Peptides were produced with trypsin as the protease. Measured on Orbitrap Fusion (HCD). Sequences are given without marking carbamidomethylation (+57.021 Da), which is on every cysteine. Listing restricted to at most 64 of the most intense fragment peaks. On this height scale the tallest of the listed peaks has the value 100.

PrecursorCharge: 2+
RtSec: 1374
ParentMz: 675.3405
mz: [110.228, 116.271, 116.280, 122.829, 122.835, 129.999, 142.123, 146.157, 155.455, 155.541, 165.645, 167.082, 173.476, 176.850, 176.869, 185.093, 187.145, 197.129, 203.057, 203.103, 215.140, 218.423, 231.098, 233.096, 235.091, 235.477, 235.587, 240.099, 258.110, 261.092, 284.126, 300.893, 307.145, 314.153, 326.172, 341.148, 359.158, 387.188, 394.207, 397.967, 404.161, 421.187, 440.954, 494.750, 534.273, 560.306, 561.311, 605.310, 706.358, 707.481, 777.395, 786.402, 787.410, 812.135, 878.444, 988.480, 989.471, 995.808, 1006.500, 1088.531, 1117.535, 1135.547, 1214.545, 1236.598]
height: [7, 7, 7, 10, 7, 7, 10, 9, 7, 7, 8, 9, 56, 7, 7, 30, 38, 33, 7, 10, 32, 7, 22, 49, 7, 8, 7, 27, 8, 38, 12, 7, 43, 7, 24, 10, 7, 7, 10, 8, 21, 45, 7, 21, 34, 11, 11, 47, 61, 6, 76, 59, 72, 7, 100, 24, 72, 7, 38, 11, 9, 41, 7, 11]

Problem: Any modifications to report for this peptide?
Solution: No, none.

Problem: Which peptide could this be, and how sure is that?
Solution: ITEQTATALNCK
Assignment confidence: firm

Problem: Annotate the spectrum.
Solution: 307.145 -> y2, 421.187 -> y3, 534.273 -> y4, 605.310 -> y5, 706.358 -> y6, 777.395 -> y7, 878.444 -> y8, 1006.500 -> y9, 1135.547 -> y10, 1236.598 -> y11, 215.140 -> b2, 404.161 -> y3-NH3, 989.471 -> y9-NH3, 494.750 -> y9-H2O^2+, 1117.535 -> y10-H2O, 197.129 -> b2-H2O, 326.172 -> b3-H2O, 187.145 -> a2, 203.103 -> int(TE-CO), 231.098 -> int(TE), 240.099 -> int(EQ-H2O), 258.110 -> int(EQ), 341.148 -> int(TEQ-H2O), 359.158 -> int(TEQ)

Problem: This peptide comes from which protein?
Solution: GAF domain protein (DVU_0566, Q72EL2), residues 30 to 41.

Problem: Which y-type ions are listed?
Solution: y2, y3, y4, y5, y6, y7, y8, y9, y10 and y11.

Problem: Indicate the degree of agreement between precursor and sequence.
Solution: The deviation from the calculated m/z of 675.3401 is +0.6 ppm.